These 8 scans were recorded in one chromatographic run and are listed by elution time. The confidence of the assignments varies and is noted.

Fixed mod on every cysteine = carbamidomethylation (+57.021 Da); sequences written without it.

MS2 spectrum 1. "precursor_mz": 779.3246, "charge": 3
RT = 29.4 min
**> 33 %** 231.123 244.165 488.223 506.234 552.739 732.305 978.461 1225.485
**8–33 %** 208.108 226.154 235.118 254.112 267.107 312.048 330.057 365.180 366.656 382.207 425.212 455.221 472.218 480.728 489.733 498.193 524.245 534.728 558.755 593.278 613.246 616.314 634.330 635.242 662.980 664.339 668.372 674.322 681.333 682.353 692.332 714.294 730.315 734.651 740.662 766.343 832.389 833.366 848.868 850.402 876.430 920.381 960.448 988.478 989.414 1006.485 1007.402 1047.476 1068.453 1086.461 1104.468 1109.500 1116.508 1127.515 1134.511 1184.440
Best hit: EEKHPASAQSS[+79.9663]PSSTPHSS[+79.9663]PK [leaning] / EEKHPASAQSS[+79.9663]PSSTPHS[+79.9663]SPK [doubtful]
Ion assignments (top candidate): y(2)-H2O+ 226.154 | internal HP 235.118 | y(2)+ 244.165 | b(4)-NH3++ 254.112 | y(6)++ 366.656 | y(9)-H3PO4++ 455.221 | b(9)-H2O++ 480.728 | b(9)++ 489.733 | y(4)+ 498.193 | b(4)-H2O+ 506.234 | b(4)+ 524.245 | y(10)++ 552.739 | y(6)-H3PO4+ 634.330 | a(6)+ 664.339 | b(6)-H2O+ 674.322 | b(6)+ 692.332 | y(6)-H2O+ 714.294 | y(14)-H3PO4++ 730.315 | y(6)+ 732.305 | b(8)-H2O+ 832.389 | b(8)+ 850.402 | y(8)+ 920.381 | b(9)-H2O+ 960.448 | b(9)+ 978.461 | y(9)-H2O+ 989.414 | y(10)-H3PO4+ 1006.485 | b(10)-H2O+ 1047.476 | y(10)-H2O+ 1086.461 | y(10)+ 1104.468 | b(11)-H3PO4+ 1134.511

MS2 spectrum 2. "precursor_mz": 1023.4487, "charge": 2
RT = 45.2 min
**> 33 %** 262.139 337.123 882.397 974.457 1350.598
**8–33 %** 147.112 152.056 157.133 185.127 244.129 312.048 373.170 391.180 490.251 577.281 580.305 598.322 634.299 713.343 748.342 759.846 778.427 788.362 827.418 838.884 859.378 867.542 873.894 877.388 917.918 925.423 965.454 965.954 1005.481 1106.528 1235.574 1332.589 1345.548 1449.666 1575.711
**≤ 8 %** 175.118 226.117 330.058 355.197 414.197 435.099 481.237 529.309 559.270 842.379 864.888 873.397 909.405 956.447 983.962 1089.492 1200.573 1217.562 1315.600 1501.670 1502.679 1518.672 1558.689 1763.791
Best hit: LASTGS[+79.9663]VDETKENGSVEDK [confident]
Precursor mass error: -0.5 ppm | Matched intensity: 69% | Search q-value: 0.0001 | Species: Rattus norvegicus
Ion assignments: y(1)+ 147.112 | a(2)+ 157.133 | b(2)+ 185.127 | y(2)-H2O+ 244.129 | y(2)+ 262.139 | b(4)-H2O+ 355.197 | y(3)-H2O+ 373.170 | y(3)+ 391.180 | y(4)+ 490.251 | y(5)-H2O+ 559.270 | y(5)+ 577.281 | b(7)-H3PO4+ 598.322 | y(6)+ 634.299 | b(8)-H3PO4+ 713.343 | y(7)+ 748.342 | y(14)-H3PO4++ 759.846 | y(15)-H3PO4++ 788.362 | y(16)-H3PO4++ 838.884 | b(9)-H3PO4+ 842.379 | y(8)-H2O+ 859.378 | y(8)+ 877.388 | y(17)-H3PO4++ 882.397 | y(18)-H3PO4++ 917.918 | prec-H3PO4++ 974.457 | y(9)+ 1005.481 | y(10)-NH3+ 1089.492 | y(10)+ 1106.528 | b(12)-H3PO4+ 1200.573 | y(11)-H2O+ 1217.562 | y(11)+ 1235.574 | y(12)-H2O+ 1332.589 | y(12)+ 1350.598 | y(13)+ 1449.666 | y(14)-H3PO4+ 1518.672 | y(15)-H3PO4+ 1575.711 | y(17)-H3PO4+ 1763.791

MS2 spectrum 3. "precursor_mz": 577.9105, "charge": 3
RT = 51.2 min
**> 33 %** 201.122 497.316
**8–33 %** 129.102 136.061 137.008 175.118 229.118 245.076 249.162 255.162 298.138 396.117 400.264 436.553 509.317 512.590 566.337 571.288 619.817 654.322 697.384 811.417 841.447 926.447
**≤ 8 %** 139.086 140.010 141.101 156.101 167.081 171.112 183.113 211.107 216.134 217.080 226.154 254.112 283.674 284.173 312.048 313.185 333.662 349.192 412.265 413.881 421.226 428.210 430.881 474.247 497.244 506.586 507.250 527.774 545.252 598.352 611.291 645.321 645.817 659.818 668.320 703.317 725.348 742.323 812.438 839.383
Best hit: DIS[+79.9663]PSKDNMS[+79.9663]PPKR [confident]
Precursor mass error: -0.2 ppm | Matched intensity: 57%
Ion assignments: y(1)+ 175.118 | a(2)+ 201.122 | b(2)-H2O+ 211.107 | internal SK 216.134 | internal PK 226.154 | b(2)+ 229.118 | y(4)++ 249.162 | y(5)-H3PO4++ 283.674 | b(3)-H3PO4+ 298.138 | internal PSK 313.185 | y(6)-H3PO4++ 349.192 | b(3)+ 396.117 | y(3)+ 400.264 | internal PSKD 428.210 | y(4)+ 497.316 | y(9)-H3PO4++ 527.774 | prec-H3PO4+++ 545.252 | y(5)-H3PO4+ 566.337 | y(10)-H3PO4++ 571.288 | y(11)-H3PO4++ 619.817 | y(6)-H3PO4+ 697.384 | y(12)-H3PO4++ 703.317 | b(7)-H3PO4+ 725.348 | y(7)-H3PO4+ 811.417 | b(8)-H3PO4+ 839.383 | y(8)-H3PO4+ 926.447

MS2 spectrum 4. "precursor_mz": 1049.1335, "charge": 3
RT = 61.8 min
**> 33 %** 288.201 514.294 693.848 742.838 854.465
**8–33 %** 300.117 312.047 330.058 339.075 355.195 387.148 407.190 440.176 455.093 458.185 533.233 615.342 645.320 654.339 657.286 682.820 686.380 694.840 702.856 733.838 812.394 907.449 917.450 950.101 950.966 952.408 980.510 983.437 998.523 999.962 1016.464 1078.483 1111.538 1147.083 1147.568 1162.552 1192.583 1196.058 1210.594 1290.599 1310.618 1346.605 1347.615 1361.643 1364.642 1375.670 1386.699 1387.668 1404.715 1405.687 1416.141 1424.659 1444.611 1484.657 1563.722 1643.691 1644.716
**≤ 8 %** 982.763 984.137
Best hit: AQPSDSAPEKGNKSPS[+79.9663]PPPDGS[+79.9663]PAATPEIR [tentative] / AQPSDSAPEKGNKS[+79.9663]PSPPPDGS[+79.9663]PAATPEIR [doubtful] / AQPSDSAPEKGNKS[+79.9663]PS[+79.9663]PPPDGSPAATPEIR [doubtful]
Species: Rattus norvegicus
Ion assignments (top candidate): y(2)+ 288.201 | internal PSD 300.117 | internal PEK 355.195 | internal PSDS 387.148 | internal PPPD 407.190 | internal PSDSA 458.185 | y(4)+ 514.294 | y(5)+ 615.342 | y(13)-H3PO4++ 645.320 | b(7)+ 657.286 | y(6)+ 686.380 | y(14)-H3PO4++ 693.848 | y(14)-H2O++ 733.838 | y(14)++ 742.838 | y(8)+ 854.465 | y(10)-H3PO4+ 980.510 | y(28)+++ 982.763 | prec-H3PO4+++ 1016.464 | y(10)+ 1078.483 | y(12)-H3PO4+ 1192.583 | y(23)-H3PO4++ 1196.058 | b(13)+ 1310.618 | y(14)-H3PO4+ 1386.699 | y(28)-H3PO4++ 1424.659 | y(14)+ 1484.657 | b(16)-H3PO4+ 1563.722 | b(16)-H2O+ 1643.691

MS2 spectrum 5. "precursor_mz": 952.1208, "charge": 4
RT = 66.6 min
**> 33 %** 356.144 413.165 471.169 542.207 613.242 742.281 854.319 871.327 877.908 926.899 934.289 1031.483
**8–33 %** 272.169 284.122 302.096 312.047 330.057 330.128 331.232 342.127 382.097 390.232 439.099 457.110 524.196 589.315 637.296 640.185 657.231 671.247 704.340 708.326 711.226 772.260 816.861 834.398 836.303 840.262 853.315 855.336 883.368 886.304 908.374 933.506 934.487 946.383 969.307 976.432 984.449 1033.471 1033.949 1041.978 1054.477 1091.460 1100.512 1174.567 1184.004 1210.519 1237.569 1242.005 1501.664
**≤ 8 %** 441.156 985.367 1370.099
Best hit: AET[+79.9663]EEAEEPEEDGEDNVSGSASKHS[+79.9663]PTEDEEIAK [fairly confident]
Precursor mass error: -0.8 ppm | Matched intensity: 55% | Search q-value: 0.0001 | Species: Rattus norvegicus
Ion assignments: b(3)-H3PO4+ 284.122 | internal EDG 302.096 | internal EEA 330.128 | y(3)+ 331.232 | internal EEP 356.144 | b(3)+ 382.097 | b(4)-H3PO4+ 413.165 | internal PEED 471.169 | b(5)-H3PO4+ 542.207 | y(5)+ 589.315 | b(6)-H3PO4+ 613.242 | b(5)+ 640.185 | internal PEEDGE 657.231 | y(6)+ 704.340 | b(6)+ 711.226 | b(7)-H3PO4+ 742.281 | y(16)-H3PO4++ 834.398 | b(7)+ 840.262 | b(8)-H3PO4+ 871.327 | y(17)-H3PO4++ 877.908 | y(16)++ 883.368 | y(17)++ 926.899 | y(26)+++ 946.383 | b(8)+ 969.307 | y(18)++ 976.432 | y(9)+ 1031.483 | y(20)-H3PO4++ 1041.978 | y(10)-H3PO4+ 1100.512 | y(22)++ 1184.004 | y(11)-H3PO4+ 1237.569 | y(26)-H3PO4++ 1370.099

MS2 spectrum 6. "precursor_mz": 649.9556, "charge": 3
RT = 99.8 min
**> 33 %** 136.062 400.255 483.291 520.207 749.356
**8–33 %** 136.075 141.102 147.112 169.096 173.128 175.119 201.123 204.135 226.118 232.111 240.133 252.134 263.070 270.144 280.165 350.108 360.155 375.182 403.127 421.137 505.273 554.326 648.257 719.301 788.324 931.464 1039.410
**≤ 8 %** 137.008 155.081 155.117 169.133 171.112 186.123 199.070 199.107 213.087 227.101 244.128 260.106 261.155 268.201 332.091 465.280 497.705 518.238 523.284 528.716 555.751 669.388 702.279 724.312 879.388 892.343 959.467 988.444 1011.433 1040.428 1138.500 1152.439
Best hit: M[+15.9949]DSAVQASLS[+79.9663]LPAT[+79.9663]PVGK [fairly confident]
Precursor mass error: -0.6 ppm | Matched intensity: 63% | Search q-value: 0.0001
Ion assignments: internal PA-CO 141.102 | y(1)+ 147.112 | internal PA 169.096 | internal AV 171.112 | internal SL-CO 173.128 | y(2)-H2O+ 186.123 | b(2)-CH4SO+ 199.070 | internal SL 201.123 | y(2)+ 204.135 | b(2)+ 263.070 | b(3)-H2O+ 332.091 | internal PAT[+79.9663] 350.108 | y(7)++ 375.182 | y(4)+ 400.255 | b(4)-H2O+ 403.127 | b(4)+ 421.137 | y(5)-H3PO4+ 483.291 | b(5)+ 520.207 | y(6)-H3PO4+ 554.326 | b(6)+ 648.257 | b(7)-NH3+ 702.279 | b(7)+ 719.301 | y(7)+ 749.356 | b(8)-H2O+ 788.324 | y(9)-H3PO4+ 931.464 | b(10)-H3PO4+ 988.444 | y(9)-H2O+ 1011.433

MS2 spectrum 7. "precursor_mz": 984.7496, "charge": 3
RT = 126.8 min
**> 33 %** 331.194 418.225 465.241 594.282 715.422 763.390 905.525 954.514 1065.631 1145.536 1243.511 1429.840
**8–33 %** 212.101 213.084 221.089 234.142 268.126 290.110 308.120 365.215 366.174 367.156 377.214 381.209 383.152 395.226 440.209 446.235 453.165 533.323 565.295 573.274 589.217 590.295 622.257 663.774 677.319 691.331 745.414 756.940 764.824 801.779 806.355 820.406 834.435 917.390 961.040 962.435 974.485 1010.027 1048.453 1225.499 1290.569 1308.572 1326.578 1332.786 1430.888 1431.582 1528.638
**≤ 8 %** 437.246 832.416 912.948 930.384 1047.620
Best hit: GYSYFTGSS[+79.9663]PPLSPSTPSES[+79.9663]PTFSPSK [tentative] / GYSYFTGS[+79.9663]SPPLSPSTPSES[+79.9663]PTFSPSK [doubtful] / GYSYFT[+79.9663]GSSPPLSPSTPSES[+79.9663]PTFSPSK [doubtful] / GYSYFTGSSPPLS[+79.9663]PSTPSES[+79.9663]PTFSPSK [doubtful]
Species: Rattus norvegicus
Ion assignments (top candidate): b(2)+ 221.089 | y(2)+ 234.142 | b(3)-H2O+ 290.110 | b(3)+ 308.120 | y(3)+ 331.194 | internal PPLS 395.226 | y(4)+ 418.225 | y(5)+ 565.295 | y(11)-H3PO4++ 573.274 | y(11)++ 622.257 | y(12)-H2O++ 663.774 | y(7)+ 763.390 | y(14)++ 764.824 | y(8)-H3PO4+ 832.416 | y(18)-H3PO4++ 912.948 | y(8)+ 930.384 | y(11)-H3PO4+ 1145.536 | y(11)-H2O+ 1225.499 | y(11)+ 1243.511 | b(13)-H3PO4+ 1326.578 | y(13)+ 1431.582 | y(14)+ 1528.638

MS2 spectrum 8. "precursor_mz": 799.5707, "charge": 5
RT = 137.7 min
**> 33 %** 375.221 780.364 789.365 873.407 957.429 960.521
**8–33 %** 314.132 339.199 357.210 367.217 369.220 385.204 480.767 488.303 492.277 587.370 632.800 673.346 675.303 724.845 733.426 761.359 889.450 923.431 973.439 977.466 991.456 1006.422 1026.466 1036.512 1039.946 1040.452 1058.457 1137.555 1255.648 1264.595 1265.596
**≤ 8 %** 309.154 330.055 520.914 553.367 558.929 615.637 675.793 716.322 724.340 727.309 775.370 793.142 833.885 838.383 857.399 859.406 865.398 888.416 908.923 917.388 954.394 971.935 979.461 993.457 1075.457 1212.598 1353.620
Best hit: KAEHICTHSLSPSEPAVASVEKDS[+79.9663]PES[+79.9663]PFEVIIDK [leaning] / KAEHICTHSLSPSEPAVAS[+79.9663]VEKDSPES[+79.9663]PFEVIIDK [doubtful]
Species: Rattus norvegicus
Ion assignments (top candidate): internal PSE 314.132 | internal PAVA 339.199 | y(3)-H2O+ 357.210 | y(3)+ 375.221 | internal SLSP 385.204 | y(8)++ 480.767 | y(4)+ 488.303 | b(15)+++ 558.929 | y(5)+ 587.370 | b(17)+++ 615.637 | b(11)++ 632.800 | b(13)-NH3++ 716.322 | b(13)++ 724.845 | b(14)-H2O++ 780.364 | b(14)++ 789.365 | b(16)++ 873.407 | y(8)+ 960.521 | b(8)+ 977.466 | b(19)-NH3++ 993.457 | y(18)-H3PO4++ 1026.466 | y(17)++ 1039.946 | y(17)++ M+1 1040.452 | y(18)++ 1075.457 | y(11)-H3PO4+ 1255.648 | b(11)+ 1264.595 | b(11)+ M+1 1265.596 | y(11)+ 1353.620

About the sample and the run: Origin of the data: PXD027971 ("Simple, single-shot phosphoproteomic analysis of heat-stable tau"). Organisms in this study: Macaca mulatta and Rattus norvegicus. Heat-stable (boiled, high salt, beta-mercaptoethanol) brain lysate; DTT or TCEP reduction, iodoacetamide alkylation, trypsin digestion, C18 desalting; total or TiO2-enriched phosphopeptides; nanoAcquity C18 140 min gradient, Q Exactive Plus, top-20 DDA HCD. The digestion used trypsin.